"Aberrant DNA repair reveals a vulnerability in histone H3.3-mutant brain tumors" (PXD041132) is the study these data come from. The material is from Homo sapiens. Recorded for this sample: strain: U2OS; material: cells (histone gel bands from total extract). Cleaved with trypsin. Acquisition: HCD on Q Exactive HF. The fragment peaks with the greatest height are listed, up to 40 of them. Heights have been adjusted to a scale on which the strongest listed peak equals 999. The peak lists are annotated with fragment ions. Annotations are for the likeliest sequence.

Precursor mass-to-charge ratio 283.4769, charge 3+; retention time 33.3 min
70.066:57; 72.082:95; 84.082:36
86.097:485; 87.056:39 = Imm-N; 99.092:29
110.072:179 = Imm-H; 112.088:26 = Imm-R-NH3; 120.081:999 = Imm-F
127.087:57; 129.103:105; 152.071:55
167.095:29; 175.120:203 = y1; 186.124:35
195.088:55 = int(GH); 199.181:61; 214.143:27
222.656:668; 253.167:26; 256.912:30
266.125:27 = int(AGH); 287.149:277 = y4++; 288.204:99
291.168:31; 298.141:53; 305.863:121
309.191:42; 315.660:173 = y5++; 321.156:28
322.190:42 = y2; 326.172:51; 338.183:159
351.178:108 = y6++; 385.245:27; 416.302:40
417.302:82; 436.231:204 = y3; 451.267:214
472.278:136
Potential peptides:
1) FAGHNFR	almost certain
Modifications: none
Bonds covered: 6 of 6
Protein: Gamma-enolase (ENO2, P09104)
Position in protein: 423-429
Taxon: Homo sapiens
Measured neutral mass: 847.409 Da